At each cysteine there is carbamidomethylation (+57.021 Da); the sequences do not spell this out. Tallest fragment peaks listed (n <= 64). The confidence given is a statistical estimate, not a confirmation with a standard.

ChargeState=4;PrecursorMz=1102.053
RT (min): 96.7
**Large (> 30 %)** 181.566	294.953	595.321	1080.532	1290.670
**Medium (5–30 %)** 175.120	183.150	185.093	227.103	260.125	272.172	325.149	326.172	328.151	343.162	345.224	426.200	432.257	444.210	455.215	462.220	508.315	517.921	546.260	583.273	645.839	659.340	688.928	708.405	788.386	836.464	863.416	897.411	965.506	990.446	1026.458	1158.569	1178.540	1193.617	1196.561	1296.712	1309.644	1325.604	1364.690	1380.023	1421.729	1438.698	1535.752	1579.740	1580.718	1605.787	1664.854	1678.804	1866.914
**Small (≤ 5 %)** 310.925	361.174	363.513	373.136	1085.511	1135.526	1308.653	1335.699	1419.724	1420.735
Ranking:
1. TTSATPETFALESDLLLEK[+42.0106]PHFESIADEPLDEQIYSK[+42.0106]R - speculative, 35%
Matched peaks: 175.120 y1 | 185.093 b2-H2O | 227.103 internal PE | 260.125 internal TSA | 326.172 internal PLD | 328.151 internal TPE | 343.162 b4-H2O | 345.224 y2 | 361.174 b4 | 373.136 internal DEQ | 432.257 y3 | 444.210 b5-H2O | 455.215 internal DEPL | 462.220 b5 | 546.260 internal PETFA | 583.273 internal PLDEQ | 595.321 y4 | 645.839 y10(2+) | 659.340 internal PETFAL | 708.405 y5 | 836.464 y6 | 965.506 y7 | 1080.532 y8 | 1158.569 y19(2+) | 1193.617 y9 | 1290.670 y10 | 1364.690 y22(2+) | 1419.724 y11 | 1420.735 y11 M+1 | 1605.787 y13

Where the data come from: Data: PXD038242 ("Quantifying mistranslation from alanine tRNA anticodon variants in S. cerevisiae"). The sample derives from Saccharomyces cerevisiae. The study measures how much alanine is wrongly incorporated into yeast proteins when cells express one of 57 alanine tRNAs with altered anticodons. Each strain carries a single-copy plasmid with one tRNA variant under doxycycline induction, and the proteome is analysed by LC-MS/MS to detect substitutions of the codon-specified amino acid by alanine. Recorded for this sample: material: cells; medium: medium lacking leucine and uracil. Digestion of the proteins employed trypsin. Fragment spectra were generated by HCD and measured on Orbitrap Eclipse.